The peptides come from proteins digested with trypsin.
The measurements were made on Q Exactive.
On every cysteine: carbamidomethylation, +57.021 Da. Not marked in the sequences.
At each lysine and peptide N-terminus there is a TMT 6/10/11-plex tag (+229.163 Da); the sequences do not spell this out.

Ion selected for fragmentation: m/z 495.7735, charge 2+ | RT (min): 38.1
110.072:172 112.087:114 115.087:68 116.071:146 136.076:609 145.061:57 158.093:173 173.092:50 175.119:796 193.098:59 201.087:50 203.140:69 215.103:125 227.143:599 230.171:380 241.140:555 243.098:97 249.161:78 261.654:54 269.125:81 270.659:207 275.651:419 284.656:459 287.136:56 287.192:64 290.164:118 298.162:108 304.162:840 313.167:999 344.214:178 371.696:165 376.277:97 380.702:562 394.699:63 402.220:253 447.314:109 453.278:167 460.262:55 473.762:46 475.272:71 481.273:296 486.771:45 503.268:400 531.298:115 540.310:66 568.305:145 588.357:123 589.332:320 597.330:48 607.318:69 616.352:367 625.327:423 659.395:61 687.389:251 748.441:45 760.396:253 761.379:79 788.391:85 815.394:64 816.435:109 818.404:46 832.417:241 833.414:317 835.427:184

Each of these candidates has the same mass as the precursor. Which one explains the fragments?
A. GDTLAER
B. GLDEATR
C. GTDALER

Candidate A: GDTLAER. How many b and y ions does each candidate match? 9 for A, 3 for B and 6 for C.

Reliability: 0.98
Interpreted peaks: 304.16 (y2) | 175.12 (y1) | 503.27 (b3) | 230.17 (intact tag) | 616.35 (b4) | 589.33 (y5) | 402.22 (b2) | 687.39 (b5) | 158.09 (y1-NH3) | 588.36 (a4) | 112.09 (Imm-R-NH3) | 816.44 (b6) | 475.27 (a3) | 287.19 (b1) | 659.40 (a5) | 287.14 (y2-NH3) | 486.77 (prec-H2O²⁺)